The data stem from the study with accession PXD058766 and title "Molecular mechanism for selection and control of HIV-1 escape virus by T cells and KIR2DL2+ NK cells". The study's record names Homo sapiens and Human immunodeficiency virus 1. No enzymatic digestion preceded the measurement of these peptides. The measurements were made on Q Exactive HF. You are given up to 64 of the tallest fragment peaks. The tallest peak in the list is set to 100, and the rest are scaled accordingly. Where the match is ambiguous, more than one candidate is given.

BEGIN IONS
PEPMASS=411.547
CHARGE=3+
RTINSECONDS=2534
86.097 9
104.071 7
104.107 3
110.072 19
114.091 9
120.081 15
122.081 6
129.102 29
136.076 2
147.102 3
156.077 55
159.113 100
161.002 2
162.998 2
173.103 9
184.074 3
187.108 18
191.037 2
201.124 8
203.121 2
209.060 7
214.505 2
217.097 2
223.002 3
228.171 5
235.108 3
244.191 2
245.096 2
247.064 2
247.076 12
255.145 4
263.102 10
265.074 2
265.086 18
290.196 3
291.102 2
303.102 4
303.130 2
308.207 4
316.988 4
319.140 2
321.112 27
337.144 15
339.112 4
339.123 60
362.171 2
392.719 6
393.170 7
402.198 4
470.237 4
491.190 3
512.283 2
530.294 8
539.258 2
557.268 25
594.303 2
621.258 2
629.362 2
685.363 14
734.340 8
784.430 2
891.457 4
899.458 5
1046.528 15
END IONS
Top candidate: SVFDVKSGSAVH, near certain
Chemical formula: C54H85N15O18
Backbone bonds with an ion: 8 of 11
Order taken from the database: S1-V2, G8-A10
Explained peaks: 156.077 y1, 255.145 y2, 470.237 y5, 557.268 y6, 685.363 y7, 784.430 y8, 392.719 y8(2+), 899.458 y9, 1046.528 y10, 187.108 b2, 539.258 y6-H2O, 402.198 b8-NH3(2+), 159.113 a2, 228.171 int VK, 235.108 int FD-CO, 263.102 int FD, 303.130 int SGSA, 362.171 int VFD, 110.072 imm(H), 120.081 imm(F)